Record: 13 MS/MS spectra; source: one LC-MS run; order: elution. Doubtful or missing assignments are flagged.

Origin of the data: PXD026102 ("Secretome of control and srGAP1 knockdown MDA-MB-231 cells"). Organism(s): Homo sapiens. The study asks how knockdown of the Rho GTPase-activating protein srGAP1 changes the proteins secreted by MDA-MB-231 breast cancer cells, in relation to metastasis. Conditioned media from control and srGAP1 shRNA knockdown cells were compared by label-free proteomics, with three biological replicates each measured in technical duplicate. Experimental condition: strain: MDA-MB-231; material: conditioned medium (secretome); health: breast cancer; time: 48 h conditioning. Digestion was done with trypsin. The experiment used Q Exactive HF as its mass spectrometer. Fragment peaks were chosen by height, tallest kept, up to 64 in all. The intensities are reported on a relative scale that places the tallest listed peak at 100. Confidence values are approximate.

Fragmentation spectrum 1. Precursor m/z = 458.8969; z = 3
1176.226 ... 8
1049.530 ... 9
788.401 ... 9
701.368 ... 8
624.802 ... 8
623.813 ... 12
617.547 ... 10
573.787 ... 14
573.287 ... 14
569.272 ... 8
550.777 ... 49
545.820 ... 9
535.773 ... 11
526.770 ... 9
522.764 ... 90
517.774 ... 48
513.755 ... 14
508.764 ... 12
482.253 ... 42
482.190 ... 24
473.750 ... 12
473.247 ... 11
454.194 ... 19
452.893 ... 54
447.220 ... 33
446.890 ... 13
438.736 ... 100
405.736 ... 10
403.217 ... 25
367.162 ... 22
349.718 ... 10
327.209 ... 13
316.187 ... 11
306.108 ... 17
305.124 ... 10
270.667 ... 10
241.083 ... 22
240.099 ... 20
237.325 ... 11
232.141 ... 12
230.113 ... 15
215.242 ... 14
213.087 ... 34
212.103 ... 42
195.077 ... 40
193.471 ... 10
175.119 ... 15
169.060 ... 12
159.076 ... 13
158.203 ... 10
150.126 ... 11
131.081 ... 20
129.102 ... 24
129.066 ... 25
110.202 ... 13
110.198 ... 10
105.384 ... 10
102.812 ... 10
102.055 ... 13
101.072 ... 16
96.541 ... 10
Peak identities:
ion	m/z
precursor-H2O+++	452.893
b(2)-H2O	212.103
b(2)-NH3	213.087
a(1)	101.072
b(2)	230.113
y(1)	175.119
y(8)++ M+1	573.787
y(8)++	573.287
imm E	102.055
y(9)++	623.813
y(6)++ M+1	473.750
y(7)++	508.764
y(6)++	473.247
b(5)-NH3	569.272
Likeliest peptide: QTEARE[Carbamidomethyl]IEWR [toss-up] / QTEAREIE[Carbamidomethyl]WR [long shot]

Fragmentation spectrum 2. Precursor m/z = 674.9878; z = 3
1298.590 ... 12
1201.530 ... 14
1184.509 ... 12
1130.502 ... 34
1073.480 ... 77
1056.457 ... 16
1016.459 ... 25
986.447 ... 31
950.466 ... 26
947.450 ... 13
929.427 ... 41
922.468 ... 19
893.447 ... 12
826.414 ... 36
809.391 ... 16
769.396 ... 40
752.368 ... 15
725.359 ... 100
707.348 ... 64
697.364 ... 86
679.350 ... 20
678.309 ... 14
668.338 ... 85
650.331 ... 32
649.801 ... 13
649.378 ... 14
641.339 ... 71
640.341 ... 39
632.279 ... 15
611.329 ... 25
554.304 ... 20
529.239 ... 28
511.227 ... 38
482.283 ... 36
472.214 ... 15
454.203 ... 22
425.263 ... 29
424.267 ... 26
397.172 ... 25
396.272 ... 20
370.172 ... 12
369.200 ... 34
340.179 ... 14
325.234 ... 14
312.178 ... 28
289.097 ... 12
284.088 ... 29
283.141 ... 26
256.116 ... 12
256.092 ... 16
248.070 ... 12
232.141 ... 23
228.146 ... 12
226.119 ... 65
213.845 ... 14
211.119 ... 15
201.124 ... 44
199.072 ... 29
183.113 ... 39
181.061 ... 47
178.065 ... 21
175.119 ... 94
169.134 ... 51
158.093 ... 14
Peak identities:
ion	m/z
b(6)	725.359
y(1)	175.119
a(6)	697.364
y(9)	1073.480
y(5)	641.339
int PQ	226.119
b(6)-H2O	707.348
y(7)	929.427
y(6)	769.396
b(4)-H2O	511.227
y(3)	425.263
b(2)-H2O	284.088
y(2)	312.178
b(4)	529.239
b(8)	950.466
int ARPV	424.267
int PQG	283.141
y(8)	1016.459
y(4)	554.304
y(9)-NH3	1056.457
y(6)-NH3	752.368
y(10)	1201.530
y(1)-NH3	158.093
y(11)++	649.801
y(11)	1298.590
int PQGS	370.172
y(10)-NH3	1184.509
int AR	228.146
int SC[Carbamidomethyl]	248.070
int C[Carbamidomethyl]Q	289.097
b(4)-H2O++	256.116
Likeliest peptide: [Carbamidomethyl]-EDARPVPQGSC[Carbamidomethyl]QSELHR [toss-up] / ED[Carbamidomethyl]ARPVPQGSC[Carbamidomethyl]QSELHR [long shot]

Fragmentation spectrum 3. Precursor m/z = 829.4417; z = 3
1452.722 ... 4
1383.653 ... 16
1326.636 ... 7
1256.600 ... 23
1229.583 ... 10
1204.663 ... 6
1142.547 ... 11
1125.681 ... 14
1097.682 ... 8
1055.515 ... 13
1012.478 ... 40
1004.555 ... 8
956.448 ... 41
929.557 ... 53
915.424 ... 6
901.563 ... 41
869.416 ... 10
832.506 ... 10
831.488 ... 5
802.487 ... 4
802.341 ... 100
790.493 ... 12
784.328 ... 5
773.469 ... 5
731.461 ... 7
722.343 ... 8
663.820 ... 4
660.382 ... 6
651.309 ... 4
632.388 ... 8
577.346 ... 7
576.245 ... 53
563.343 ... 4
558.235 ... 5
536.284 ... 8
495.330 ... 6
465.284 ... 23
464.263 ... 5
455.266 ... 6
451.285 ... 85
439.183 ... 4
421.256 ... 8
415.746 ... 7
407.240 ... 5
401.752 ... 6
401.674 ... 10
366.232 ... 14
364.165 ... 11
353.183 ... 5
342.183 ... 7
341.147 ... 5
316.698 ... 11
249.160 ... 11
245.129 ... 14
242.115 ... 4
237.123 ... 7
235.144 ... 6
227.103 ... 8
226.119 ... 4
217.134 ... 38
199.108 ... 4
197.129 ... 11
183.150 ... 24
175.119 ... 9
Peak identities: nothing assigned
Likeliest peptide: no peptide assigned

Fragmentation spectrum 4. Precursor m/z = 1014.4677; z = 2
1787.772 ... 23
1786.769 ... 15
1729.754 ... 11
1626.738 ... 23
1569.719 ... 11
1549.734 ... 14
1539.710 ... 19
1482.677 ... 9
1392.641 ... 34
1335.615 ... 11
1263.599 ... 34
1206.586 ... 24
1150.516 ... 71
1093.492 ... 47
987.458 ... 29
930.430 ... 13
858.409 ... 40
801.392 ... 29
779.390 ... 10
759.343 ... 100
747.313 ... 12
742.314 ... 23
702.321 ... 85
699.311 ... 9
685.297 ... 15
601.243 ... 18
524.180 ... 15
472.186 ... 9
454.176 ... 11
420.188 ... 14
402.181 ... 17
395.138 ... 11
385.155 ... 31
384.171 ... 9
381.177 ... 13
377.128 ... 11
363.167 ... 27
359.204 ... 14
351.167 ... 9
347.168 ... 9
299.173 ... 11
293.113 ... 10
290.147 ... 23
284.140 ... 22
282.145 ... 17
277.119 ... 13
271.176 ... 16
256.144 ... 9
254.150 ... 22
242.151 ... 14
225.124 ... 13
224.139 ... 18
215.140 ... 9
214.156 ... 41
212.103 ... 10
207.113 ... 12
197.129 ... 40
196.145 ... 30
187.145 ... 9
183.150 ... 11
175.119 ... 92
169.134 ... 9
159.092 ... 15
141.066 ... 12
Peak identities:
ion	m/z
y(5)	759.343
y(1)	175.119
y(8)	1150.516
a(2)	214.156
y(6)	858.409
int VP	197.129
y(9)	1263.599
y(10)	1392.641
b(3)-NH3	385.155
y(7)	987.458
y(12)	1626.738
y(2)	290.147
y(5)-NH3	742.314
y(13) M+1	1787.772
int PW	284.140
y(11)	1539.710
b(2)-H2O	224.139
b(3)	402.181
int C[Carbamidomethyl]SFE	524.180
y(13)	1786.769
imm W	159.092
b(2)	242.151
int FE	277.119
b(2)-NH3	225.124
b(6)-H2O	747.313
int C[Carbamidomethyl]SF-H2O	377.128
int C[Carbamidomethyl]SF	395.138
int YE	293.113
b(4)-NH3	472.186
b(3)-H2O	384.171
int PW-CO	256.144
int VP-CO	169.134
Likeliest peptide: QLC[Carbamidomethyl]SFEIYEVPWE[Carbamidomethyl]DR [long shot] / QLC[Carbamidomethyl]SFEIYEVPWED[Carbamidomethyl]R [long shot] / QLC[Carbamidomethyl]SFEIYE[Carbamidomethyl]VPWEDR [long shot]

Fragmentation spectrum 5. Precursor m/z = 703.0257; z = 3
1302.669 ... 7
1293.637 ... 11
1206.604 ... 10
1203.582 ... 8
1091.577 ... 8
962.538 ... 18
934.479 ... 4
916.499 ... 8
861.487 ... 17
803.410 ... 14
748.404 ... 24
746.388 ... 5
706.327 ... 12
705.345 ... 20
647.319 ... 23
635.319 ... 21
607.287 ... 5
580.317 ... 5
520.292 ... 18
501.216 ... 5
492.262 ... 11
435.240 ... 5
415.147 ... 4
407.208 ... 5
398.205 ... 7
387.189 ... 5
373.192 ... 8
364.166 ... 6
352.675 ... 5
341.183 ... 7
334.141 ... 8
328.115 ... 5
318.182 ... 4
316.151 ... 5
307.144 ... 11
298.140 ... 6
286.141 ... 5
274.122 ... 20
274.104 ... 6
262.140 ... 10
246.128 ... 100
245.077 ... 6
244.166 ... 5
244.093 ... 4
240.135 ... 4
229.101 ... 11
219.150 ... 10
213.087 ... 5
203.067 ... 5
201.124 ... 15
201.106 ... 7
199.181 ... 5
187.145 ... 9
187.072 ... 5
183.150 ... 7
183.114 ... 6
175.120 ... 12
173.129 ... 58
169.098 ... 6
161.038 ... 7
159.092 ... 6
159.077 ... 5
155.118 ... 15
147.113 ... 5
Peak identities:
ion	m/z
a(2)	246.128
b(2)	274.122
y(6)	803.410
b(6)	706.327
y(3)	492.262
y(2)	307.144
int GEF	334.141
y(7)	916.499
b(3)	373.192
int PDK[Carbamidomethyl]	398.205
y(11)	1302.669
int SDA	274.104
y(4)	607.287
y(5)++	352.675
y(1)	147.113
int VGE	286.141
int SDAL	387.189
Likeliest peptide: C[Carbamidomethyl]LVGEFVSDALLVPDK[Carbamidomethyl]C[Carbamidomethyl]K [toss-up] / C[Carbamidomethyl]LVGEFVSDALLVPD[Carbamidomethyl]KC[Carbamidomethyl]K [long shot]

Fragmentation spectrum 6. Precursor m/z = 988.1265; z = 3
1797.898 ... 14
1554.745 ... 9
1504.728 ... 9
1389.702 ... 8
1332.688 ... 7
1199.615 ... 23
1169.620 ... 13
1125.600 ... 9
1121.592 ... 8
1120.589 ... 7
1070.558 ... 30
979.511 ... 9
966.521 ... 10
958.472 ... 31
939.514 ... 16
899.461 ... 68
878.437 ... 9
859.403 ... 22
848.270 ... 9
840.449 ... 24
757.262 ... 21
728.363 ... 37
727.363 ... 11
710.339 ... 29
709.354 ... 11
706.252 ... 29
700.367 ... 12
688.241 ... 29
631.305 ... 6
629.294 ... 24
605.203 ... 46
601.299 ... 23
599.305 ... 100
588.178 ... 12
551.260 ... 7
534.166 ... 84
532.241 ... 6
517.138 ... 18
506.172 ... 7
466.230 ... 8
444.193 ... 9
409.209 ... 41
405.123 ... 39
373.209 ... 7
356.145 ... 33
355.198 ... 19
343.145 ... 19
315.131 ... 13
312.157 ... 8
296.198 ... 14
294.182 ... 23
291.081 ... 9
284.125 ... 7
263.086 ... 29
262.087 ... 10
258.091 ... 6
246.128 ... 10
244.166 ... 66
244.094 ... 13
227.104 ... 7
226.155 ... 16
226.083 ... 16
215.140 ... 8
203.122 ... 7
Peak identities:
ion	m/z
y(5)	599.305
b(4)	534.166
y(16)++	899.461
y(2)	244.166
b(5)	605.203
int PPVD	409.209
b(3)	405.123
int PEE	356.145
y(9)	1070.558
b(6)	706.252
a(2)	263.086
y(6)-NH3	710.339
b(6)-H2O	688.241
y(7)	840.449
int PPVDGY	629.294
int VPP	294.182
y(3)-H2O	355.198
b(4)-NH3	517.138
y(2)-H2O	226.155
y(8)	939.514
int NE-H2O	226.083
y(16)	1797.898
int NE	244.094
int NEA	315.131
y(10)	1169.620
b(5)-NH3	588.178
y(6)	727.363
y(6)-H2O	709.354
int TC[Carbamidomethyl]	262.087
y(13)	1504.728
b(2)	291.081
b(7)-H2O	848.270
int PPVDG	466.230
int PVD	312.157
y(12)	1389.702
y(3)	373.209
int PE	227.104
a(4)	506.172
y(11)	1332.688
int PVDGY	532.241
int PVDGYV	631.305
Likeliest peptide: C[Pyro-carbamidomethyl]FNEATC[Carbamidomethyl]ISVPPVDGYVMVLQPEEPK [likely]

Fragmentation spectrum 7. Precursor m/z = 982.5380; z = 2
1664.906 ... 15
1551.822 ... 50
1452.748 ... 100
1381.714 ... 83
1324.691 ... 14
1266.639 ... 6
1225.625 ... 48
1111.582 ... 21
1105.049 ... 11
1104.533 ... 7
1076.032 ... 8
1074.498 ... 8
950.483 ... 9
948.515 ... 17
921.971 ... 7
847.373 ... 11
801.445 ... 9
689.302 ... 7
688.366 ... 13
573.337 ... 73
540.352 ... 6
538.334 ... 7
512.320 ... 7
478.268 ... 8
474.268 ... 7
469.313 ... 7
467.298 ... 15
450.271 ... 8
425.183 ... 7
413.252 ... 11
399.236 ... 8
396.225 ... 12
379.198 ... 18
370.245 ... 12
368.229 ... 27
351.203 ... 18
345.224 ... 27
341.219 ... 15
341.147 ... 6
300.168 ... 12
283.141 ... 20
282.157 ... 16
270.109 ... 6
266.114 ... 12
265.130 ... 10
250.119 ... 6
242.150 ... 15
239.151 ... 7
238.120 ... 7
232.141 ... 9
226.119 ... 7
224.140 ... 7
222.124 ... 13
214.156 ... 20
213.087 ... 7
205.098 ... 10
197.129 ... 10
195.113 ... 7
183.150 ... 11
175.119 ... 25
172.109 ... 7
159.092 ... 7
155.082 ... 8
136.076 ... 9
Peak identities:
ion	m/z
y(13)	1452.748
y(12)	1381.714
y(5)	573.337
y(14)	1551.822
y(10)	1225.625
y(3)	345.224
y(1)	175.119
y(9)	1111.582
b(2)-NH3	283.141
int QI-CO	214.156
y(8)	948.515
b(2)-H2O	282.157
y(15)	1664.906
int QI	242.150
int QIV	341.219
y(11)	1324.691
y(6)	688.366
b(2)	300.168
b(3)-NH3	396.225
b(3)	413.252
y(7)	801.445
imm Y	136.076
y(2)	232.141
y(4)	474.268
int NYF	425.183
b(4)	512.320
b(1)	172.109
Likeliest peptide: [Carbamyl]-KQIVAGVNYFLDVELGR [very likely]
Molecular formula: C89H142N24O26; Calculated monoisotopic mass: 1963.0527 Da; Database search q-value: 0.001; Species: Homo sapiens

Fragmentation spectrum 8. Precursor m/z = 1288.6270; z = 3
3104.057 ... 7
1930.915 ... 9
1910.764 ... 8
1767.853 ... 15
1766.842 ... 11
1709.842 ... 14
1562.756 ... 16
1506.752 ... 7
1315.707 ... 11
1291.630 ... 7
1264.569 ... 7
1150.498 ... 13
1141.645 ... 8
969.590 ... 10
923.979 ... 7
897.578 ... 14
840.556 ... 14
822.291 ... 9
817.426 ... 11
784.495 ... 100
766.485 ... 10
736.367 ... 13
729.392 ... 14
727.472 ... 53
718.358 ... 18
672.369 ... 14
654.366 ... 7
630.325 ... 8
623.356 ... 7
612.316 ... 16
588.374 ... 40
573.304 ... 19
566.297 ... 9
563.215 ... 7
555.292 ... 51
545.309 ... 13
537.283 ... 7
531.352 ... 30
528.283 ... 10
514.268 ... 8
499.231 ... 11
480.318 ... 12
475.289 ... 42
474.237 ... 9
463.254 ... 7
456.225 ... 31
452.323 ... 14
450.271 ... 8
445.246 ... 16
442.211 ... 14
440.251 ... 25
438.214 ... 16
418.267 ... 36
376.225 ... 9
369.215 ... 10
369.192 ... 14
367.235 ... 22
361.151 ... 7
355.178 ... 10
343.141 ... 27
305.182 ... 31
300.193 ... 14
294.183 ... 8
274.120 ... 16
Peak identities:
ion	m/z
y(7)	784.495
b(5)-H2O	555.292
y(4)	475.289
y(5)	588.374
y(3)	418.267
y(2)	305.182
int SWS-H2O	343.141
int PTIQ	440.251
int PVLG	367.235
b(5)	573.304
int SW	274.120
y(14)	1562.756
b(4)-H2O	442.211
y(8)	897.578
int SLV	300.193
b(6)	672.369
y(15)	1709.842
a(5)	545.309
int PVLGL	480.318
y(12)	1315.707
b(7)-H2O	817.426
y(7)-H2O	766.485
b(3)-H2O	355.178
int SWSL	474.237
int LVY	376.225
y(10)	1141.645
int SWS	361.151
b(6)-H2O	654.366
int SLVY	463.254
Likeliest peptide: VSWSLVYLPTIQSC[Carbamidomethyl]WNYGFSC[Carbamidomethyl]SSDELPVLGLTK[Carbamidomethyl] [long shot]

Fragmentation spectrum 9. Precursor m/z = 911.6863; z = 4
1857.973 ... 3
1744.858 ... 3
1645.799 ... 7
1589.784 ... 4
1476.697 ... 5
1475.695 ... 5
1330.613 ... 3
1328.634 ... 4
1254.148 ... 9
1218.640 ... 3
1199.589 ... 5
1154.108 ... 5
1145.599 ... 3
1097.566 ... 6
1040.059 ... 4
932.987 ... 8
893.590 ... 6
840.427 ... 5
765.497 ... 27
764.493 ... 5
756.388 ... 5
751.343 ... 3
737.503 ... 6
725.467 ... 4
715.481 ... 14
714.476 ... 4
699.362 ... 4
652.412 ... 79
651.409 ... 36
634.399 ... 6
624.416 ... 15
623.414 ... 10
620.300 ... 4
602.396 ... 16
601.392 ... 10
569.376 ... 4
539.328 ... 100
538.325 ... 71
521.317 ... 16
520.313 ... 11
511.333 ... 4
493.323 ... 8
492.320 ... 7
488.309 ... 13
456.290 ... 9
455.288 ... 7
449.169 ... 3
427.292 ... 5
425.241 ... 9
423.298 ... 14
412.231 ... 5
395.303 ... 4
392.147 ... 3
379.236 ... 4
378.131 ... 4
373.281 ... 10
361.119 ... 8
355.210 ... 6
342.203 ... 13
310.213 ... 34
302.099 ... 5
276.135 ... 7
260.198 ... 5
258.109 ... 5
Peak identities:
ion	m/z
y(5)	539.328
int EAC[Carbamidomethyl]	361.119
b(2)	276.135
y(14)	1645.799
y(3)	355.210
y(12) M+1	1476.697
y(12)	1475.695
y(10)	1199.589
b(6)	620.300
y(11)	1328.634
y(6)	699.362
y(16)	1857.973
y(15)	1744.858
int FED[Carbamidomethyl]	449.169
b(7)	751.343
Likeliest peptide: FQSSAVMALQEAC[Carbamidomethyl]EAYLVGLFED[Carbamidomethyl]TNLC[Carbamidomethyl]AIHAK [long shot] / FQSSAVMALQEAC[Carbamidomethyl]EAYLVGLFEDTNLC[Carbamidomethyl]AIH[Carbamidomethyl]AK [long shot]

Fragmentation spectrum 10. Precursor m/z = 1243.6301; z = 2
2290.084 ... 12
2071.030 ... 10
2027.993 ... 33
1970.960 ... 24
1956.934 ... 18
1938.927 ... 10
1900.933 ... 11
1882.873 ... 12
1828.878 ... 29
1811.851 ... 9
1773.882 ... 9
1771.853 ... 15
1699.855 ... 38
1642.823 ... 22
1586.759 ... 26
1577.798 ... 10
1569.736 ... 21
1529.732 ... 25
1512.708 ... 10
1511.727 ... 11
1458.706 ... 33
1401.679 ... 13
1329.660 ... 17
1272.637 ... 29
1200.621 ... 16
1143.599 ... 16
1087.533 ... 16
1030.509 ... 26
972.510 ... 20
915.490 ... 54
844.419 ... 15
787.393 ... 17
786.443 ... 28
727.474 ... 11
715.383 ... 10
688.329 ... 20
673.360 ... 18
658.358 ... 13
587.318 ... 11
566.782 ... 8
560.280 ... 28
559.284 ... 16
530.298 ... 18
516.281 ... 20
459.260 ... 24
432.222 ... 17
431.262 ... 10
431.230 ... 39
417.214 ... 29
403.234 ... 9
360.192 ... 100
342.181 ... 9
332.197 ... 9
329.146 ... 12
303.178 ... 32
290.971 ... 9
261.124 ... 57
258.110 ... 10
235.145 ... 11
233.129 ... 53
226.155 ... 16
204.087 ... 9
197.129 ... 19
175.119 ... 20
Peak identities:
ion	m/z
b(3)	360.192
int PY	261.124
y(7)	915.490
int PY-CO	233.129
int PYVA	431.230
y(16)	2027.993
y(2)	303.178
y(10)	1272.637
y(14)	1828.878
y(4)	560.280
y(6)	786.443
y(8)	1030.509
y(12)	1529.732
b(4)	459.260
y(13)	1642.823
y(1)	175.119
b(2)	197.129
b(5)	530.298
y(15)	1956.934
y(5)	673.360
y(3)	432.222
int PYVAQ	559.284
y(9)	1143.599
b(7)	844.419
y(11)	1401.679
b(6)	658.358
y(18)	2290.084
y(12)-H2O	1511.727
a(4)	431.262
int QE	258.110
y(15)-H2O	1938.927
y(12)-NH3	1512.708
b(3)-H2O	342.181
a(3)	332.197
y(14)-NH3	1811.851
Likeliest peptide: VPYVAQE[Carbamidomethyl]IQEEIDELLQEQR [long shot] / VPYVAQEIQEEID[Carbamidomethyl]ELLQEQR [long shot] / VPYVAQEIQEEIDE[Carbamidomethyl]LLQEQR [long shot] / VPYVAQEIQEE[Carbamidomethyl]IDELLQEQR [long shot]

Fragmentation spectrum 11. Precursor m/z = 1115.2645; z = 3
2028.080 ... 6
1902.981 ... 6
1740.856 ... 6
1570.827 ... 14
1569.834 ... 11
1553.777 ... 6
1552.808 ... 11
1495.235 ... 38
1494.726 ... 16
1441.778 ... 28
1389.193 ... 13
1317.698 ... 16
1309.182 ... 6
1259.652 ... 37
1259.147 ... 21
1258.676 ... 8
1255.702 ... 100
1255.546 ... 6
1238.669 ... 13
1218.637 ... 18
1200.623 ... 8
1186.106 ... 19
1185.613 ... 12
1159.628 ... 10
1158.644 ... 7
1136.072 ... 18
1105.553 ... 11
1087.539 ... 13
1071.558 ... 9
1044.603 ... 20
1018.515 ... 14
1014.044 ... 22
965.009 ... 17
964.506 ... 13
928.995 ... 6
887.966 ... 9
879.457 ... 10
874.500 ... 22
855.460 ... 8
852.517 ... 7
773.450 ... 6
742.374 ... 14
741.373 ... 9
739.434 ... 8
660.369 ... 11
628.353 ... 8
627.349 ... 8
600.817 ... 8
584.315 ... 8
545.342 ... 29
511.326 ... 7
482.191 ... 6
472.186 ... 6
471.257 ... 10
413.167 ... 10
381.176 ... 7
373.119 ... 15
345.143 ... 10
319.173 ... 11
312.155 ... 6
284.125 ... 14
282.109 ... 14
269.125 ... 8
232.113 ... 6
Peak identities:
ion	m/z
y(12)	1255.702
y(5)	545.342
y(13)	1441.778
y(18)++	1014.044
y(8)	874.500
y(10)	1044.603
b(12)	1218.637
b(13)	1317.698
y(29)-H2O++	1570.827
b(8)	742.374
b(10)	1018.515
b(11)-H2O	1087.539
y(12)-NH3	1238.669
y(6)	660.369
y(14)-NH3	1552.808
y(14)	1569.834
y(3)	319.173
b(11)	1105.553
b(17)-NH3++	879.457
b(5)	471.257
int TEN	345.143
b(17)++	887.966
y(12)++	628.353
b(9)	855.460
b(12)-H2O++	600.817
b(12)-H2O	1200.623
b(7)	627.349
int PNG	269.125
y(11)	1158.644
y(7)	773.450
b(18)	1902.981
Likeliest peptide: KGGLN[Deamidated]GVDIYSLVTENIQWPNGITLDLLSGR [very likely]
Molecular formula: C149H239N39O48; Calculated monoisotopic mass: 3342.7460 Da; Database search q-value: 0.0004; Species: Homo sapiens

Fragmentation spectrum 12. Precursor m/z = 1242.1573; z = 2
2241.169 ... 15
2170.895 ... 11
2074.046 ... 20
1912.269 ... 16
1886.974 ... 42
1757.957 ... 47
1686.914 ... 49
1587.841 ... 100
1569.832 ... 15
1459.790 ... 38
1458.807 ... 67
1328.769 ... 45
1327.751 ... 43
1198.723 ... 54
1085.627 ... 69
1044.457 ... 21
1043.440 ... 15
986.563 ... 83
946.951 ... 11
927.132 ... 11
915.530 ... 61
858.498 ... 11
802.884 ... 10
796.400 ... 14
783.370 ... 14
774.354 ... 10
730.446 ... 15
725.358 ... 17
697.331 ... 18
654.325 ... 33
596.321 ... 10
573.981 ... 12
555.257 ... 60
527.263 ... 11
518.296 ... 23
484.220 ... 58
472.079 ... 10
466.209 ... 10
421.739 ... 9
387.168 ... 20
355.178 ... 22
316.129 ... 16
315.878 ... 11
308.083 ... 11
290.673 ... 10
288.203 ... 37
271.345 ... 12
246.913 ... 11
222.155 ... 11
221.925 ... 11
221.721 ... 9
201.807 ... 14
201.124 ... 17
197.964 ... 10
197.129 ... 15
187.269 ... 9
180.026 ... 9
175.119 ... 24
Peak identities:
ion	m/z
y(14)	1587.841
y(9)	986.563
y(10)	1085.627
y(13)	1458.807
y(8)	915.530
int PAWEA	555.257
int PAWE	484.220
y(11)	1198.723
y(15)	1686.914
y(16)	1757.957
y(12)	1327.751
y(17)	1886.974
y(2)	288.203
int PAWEAV	654.325
y(1)	175.119
y(4)	518.296
int PAW	355.178
int AWE	387.168
int VT	201.124
b(7)	725.358
int WE	316.129
y(6)	730.446
int VP	197.129
y(14)-H2O	1569.832
y(20)	2241.169
b(8)	796.400
y(7)	858.498
b(6)	596.321
Likeliest peptide: AAVPAWEAVEMEIVAGQLVTEIR picked at isotope +1 [near certain]
Molecular formula: C111H180N28O34S; Calculated monoisotopic mass: 2481.2937 Da; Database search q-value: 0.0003; Species: Homo sapiens

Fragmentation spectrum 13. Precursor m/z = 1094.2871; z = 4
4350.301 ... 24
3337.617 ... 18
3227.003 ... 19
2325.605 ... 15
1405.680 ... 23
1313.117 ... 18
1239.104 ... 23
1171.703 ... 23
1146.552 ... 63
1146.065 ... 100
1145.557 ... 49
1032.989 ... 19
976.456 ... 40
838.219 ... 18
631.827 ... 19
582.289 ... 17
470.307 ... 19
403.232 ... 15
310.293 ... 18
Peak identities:
ion	m/z
y(20)++	1146.065
y(17)++	976.456
y(24)++	1405.680
y(21)++	1239.104
y(18)++	1032.989
int PNGLEA	582.289
y(3)	403.232
Likeliest peptide: TNPFYPEVELNFISVFWPQ[Deamidated]LPNGLEAAYEFADRDEVR [toss-up] / TNPFYPEVELNFISVFWPQLPN[Deamidated]GLEAAYEFADRDEVR [long shot]